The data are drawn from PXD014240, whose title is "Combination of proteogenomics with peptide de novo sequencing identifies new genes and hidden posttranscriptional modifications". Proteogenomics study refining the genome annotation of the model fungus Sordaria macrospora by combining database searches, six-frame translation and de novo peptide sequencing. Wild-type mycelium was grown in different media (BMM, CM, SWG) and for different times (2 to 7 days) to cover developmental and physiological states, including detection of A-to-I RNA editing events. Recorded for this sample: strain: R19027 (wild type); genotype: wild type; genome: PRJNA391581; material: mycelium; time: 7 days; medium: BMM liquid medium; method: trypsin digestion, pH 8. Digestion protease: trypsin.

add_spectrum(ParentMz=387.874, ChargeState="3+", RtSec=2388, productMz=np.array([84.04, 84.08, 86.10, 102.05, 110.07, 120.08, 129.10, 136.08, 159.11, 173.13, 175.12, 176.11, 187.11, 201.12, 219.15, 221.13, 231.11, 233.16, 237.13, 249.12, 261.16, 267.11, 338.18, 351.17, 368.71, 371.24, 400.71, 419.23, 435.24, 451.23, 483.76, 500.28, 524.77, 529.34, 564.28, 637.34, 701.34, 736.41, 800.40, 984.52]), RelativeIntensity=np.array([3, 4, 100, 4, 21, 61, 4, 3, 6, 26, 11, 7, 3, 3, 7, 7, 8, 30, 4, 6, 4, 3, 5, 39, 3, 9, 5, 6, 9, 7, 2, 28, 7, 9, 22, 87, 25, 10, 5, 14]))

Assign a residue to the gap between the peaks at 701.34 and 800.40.
The peaks are 99.06 apart, matching valine (V) with residue mass 99.07.

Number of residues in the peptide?
Peptide length = 9 residues.

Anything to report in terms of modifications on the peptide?
Reportable modification: yes; oxidation on M8.

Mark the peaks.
{"y1 +R": 175.12, "y3 +LM[+15.9949]": 435.24, "y4 +E": 564.28, "y5 +H": 701.34, "y5++": 351.17, "y6 +V": 800.40, "y6++": 400.71, "y7++ +T": 451.23, "y8++ +F": 524.77, "b2 +LF": 261.16, "y3-CH4SO": 371.24, "y4-CH4SO": 500.28, "y5-CH4SO": 637.34, "y6-CH4SO": 736.41, "y6-CH4SO++": 368.71, "y7-CH4SO++": 419.23, "y8-CH4SO": 984.52, "a2": 233.16, "int TV-CO": 173.13, "int TV": 201.12, "int FT-CO": 221.13, "int FT-H2O": 231.11, "int VH": 237.13, "int FT": 249.12, "int HE": 267.11, "int TVH": 338.18, "E-H2O immonium": 84.04, "L/I immonium": 86.10, "E immonium": 102.05, "H immonium": 110.07, "F immonium": 120.08}

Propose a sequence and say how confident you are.
LFTVHELM[+15.9949]R - confident

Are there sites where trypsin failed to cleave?
None.

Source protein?
PCI domain-containing protein (SMACR_04308, A0A8S9A2G9), residues 330 to 338.